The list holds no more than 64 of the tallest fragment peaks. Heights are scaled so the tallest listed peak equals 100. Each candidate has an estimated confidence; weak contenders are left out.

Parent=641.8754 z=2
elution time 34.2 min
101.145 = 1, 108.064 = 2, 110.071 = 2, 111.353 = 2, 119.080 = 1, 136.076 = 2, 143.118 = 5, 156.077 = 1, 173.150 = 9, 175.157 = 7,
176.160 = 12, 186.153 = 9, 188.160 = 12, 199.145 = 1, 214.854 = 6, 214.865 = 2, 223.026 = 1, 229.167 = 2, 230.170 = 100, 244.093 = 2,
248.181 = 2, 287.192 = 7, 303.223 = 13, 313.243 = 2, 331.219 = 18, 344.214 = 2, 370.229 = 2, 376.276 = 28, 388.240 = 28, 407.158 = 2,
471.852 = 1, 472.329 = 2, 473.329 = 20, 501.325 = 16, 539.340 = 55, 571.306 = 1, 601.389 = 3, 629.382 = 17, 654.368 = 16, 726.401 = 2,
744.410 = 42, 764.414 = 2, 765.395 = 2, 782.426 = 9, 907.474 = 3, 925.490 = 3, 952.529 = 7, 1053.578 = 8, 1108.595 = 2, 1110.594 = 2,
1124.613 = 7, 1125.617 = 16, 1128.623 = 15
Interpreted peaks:
376.276: y1 +K(+229.16)
539.340: y2 +Y
654.368: y3 +D
782.426: y4 +Q
952.529: y6 +GI
331.219: b1 +(+229.16)-T
388.240: b2 +G
501.325: b3 +I
629.382: b4 +Q
744.410: b5 +D
907.474: b6 +Y
764.414: y4-18
765.395: y4-17
370.229: b2-18
726.401: b5-18
303.223: a1
473.329: a3
601.389: a4
244.093: QD internal
407.158: QDY internal
136.076: imm. Y
230.170: cleaved tag
Top candidate: (+229.16)-TGIQDYK(+229.16)
Estimated confidence: secure, 99%
Close rivals: nothing close
Mass error: +2.2 ppm
Residues the ladder does not order: none

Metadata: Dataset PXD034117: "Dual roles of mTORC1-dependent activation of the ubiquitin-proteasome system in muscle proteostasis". Sampled organism(s): Mus musculus. The peptides come from proteins digested with trypsin. The mass spectrometer was Q Exactive HF.